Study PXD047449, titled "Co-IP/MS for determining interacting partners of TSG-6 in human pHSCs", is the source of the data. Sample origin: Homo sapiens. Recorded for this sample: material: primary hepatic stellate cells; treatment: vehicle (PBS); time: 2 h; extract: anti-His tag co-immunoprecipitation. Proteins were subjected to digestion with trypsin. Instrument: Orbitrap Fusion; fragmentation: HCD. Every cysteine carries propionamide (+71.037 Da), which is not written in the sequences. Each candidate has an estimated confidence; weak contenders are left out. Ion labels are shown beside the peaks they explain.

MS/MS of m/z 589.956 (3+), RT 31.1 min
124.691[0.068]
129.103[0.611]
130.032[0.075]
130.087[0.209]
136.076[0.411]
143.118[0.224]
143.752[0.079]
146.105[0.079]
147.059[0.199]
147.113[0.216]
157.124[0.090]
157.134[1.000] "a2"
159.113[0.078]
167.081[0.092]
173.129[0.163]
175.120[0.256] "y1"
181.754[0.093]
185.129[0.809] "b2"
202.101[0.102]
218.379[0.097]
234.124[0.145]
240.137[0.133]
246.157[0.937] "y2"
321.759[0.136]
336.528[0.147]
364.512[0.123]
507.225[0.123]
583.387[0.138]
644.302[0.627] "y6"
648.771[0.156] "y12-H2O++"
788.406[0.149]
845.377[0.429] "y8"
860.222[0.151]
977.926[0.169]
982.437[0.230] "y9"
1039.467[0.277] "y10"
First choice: ALVGICTGHSNPGEDAR
Confidence: 0.90
Modifications: only the fixed ones | Explained intensity: 52% | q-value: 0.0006 | Protein: Raftlin (RFTN1, Q14699) | Species: Homo sapiens | Stretches of unproven order: A1-L2, V3-T7, S10-N11, P12-D15